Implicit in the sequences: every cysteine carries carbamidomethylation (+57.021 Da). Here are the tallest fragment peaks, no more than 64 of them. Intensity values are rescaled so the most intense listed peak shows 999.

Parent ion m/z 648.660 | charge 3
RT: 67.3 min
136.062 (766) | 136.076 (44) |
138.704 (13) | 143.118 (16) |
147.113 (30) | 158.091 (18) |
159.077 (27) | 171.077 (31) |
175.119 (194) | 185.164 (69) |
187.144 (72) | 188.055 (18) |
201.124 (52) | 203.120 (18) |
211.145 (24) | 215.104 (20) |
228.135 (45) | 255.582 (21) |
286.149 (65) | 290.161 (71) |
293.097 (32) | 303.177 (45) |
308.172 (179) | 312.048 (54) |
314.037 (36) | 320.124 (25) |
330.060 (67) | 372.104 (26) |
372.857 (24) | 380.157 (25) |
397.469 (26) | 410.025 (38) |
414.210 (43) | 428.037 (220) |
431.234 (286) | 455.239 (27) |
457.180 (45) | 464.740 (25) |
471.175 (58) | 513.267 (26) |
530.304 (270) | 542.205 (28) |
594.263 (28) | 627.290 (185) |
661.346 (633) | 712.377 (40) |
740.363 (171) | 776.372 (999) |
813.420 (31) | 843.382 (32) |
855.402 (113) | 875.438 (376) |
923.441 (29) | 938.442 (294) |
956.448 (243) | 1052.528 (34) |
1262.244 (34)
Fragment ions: 175.119: y1 +R | 303.177: y2 +Q | 431.234: y3 +Q | 530.304: y4 +V | 661.346: y5 +M | 776.372: y6 +D | 875.438: y7 +V | 308.172: b3 +GLH | 455.239: b4 +F | 627.290: b6 +GD | 855.402: b8 +ID | 956.448: b9 +T | 158.091: y1-NH3 | 286.149: y2-NH3 | 414.210: y3-NH3 | 290.161: b3-H2O | 938.442: b9-H2O | 143.118: a2 | 215.104: internal VD | 228.135: internal VQ | 320.124: internal FGD | 457.180: internal HFGD
Peptide: GLHFGDIDTLVDMVQQR 99%
Chemical formula: C84H134N24O27S; Matched intensity: 65%; Bonds covered: 12 of 16

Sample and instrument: The protease used was trypsin.